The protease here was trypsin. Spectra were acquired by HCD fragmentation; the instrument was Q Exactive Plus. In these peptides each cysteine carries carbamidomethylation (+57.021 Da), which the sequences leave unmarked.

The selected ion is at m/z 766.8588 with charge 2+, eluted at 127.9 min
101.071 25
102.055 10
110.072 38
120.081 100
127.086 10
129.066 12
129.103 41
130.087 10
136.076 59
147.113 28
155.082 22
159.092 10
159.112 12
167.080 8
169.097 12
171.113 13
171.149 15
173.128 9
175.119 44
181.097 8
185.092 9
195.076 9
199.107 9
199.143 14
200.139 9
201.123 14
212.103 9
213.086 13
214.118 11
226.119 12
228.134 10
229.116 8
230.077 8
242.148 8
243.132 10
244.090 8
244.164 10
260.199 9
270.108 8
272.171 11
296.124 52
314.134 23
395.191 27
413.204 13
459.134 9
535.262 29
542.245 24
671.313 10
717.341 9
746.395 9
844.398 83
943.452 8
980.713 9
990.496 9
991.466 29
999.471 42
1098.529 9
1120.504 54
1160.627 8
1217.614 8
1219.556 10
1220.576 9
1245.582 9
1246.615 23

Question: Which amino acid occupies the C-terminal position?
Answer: R, arginine.

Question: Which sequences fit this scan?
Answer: DPTVEFPPDLCSR
Est. probability: 99%

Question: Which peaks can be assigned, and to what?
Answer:
mz,ion
120.08,imm(F)
844.40,y7
1120.50,y9
296.12,b3-18
175.12,y1
535.26,y4
991.47,y8
395.19,b4-18
542.25,b5
314.13,b3
201.12,internal TV
171.11,internal PT-28
213.09,b2
413.20,b4
102.06,imm(E)
195.08,b2-18
185.09,a2
173.13,internal TV-28
199.11,internal PT
181.10,internal PT-18
229.12,internal VE

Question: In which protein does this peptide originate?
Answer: Cytoplasmic dynein 1 heavy chain 1 (DYNC1H1, Q14204), residues 3683 to 3695.

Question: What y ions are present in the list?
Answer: y1, y4, y7, y8 and y9.

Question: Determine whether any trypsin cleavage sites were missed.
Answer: None were missed.

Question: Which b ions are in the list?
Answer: b2, b3, b4 and b5.